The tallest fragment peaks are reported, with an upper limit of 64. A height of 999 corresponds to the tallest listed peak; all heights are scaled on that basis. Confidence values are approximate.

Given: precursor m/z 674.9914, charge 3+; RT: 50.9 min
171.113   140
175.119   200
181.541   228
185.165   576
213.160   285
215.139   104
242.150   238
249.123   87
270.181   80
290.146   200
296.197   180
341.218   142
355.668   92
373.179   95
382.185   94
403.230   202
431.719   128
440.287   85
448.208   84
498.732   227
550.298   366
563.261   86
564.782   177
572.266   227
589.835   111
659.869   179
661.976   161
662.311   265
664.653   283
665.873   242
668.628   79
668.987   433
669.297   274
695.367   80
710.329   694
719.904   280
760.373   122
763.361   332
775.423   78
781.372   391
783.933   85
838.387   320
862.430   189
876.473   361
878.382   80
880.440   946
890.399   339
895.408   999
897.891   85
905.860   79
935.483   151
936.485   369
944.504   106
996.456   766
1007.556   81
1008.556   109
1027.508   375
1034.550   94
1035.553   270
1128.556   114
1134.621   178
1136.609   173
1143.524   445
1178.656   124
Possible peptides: {"KFSESTTVFTGQC[Carbamidomethyl]FIDR": "99%"}
Formula: C89H135N23O29S | Calculated monoisotopic mass: 2021.9517 Da | Explained intensity: 56% | Backbone bonds with an ion: 10 of 16 | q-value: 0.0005 | Protein: Avidin (AVD, P02701) | Residues: 95-111 | Measured neutral mass: 2021.952 Da | Peptide ends: one end was not made by the enzyme | Stretches of unproven order: K1-T7
What each peak is:
* 175.119 = y1+
* 249.123 = int(FT)
* 290.146 = y2+
* 355.668 = y5++
* 382.185 = b7-H2O++
* 403.230 = y3+
* 431.719 = b8-H2O++
* 448.208 = y7++
* 498.732 = y8++
* 550.298 = y4+
* 563.261 = y9-H2O++
* 564.782 = b10++
* 572.266 = y9++
* 662.311 = b6-H2O+
* 668.987 = precursor-H2O+++
* 710.329 = y5+
* 763.361 = b7-H2O+
* 781.372 = b7+
* 838.387 = y6+
* 862.430 = b8-H2O+
* 878.382 = y7-NH3+
* 880.440 = b8+
* 895.408 = y7+
* 996.456 = y8+
* 1027.508 = b9+
* 1128.556 = b10+
* 1143.524 = y9+

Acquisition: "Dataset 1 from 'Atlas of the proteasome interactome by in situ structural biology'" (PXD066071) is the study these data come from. Origin (species): Homo sapiens. Sample details: treatment: in situ SDA crosslinking with UV; fraction: SEC fraction 9. Proteins were subjected to digestion with trypsin. These spectra were measured on Orbitrap Eclipse.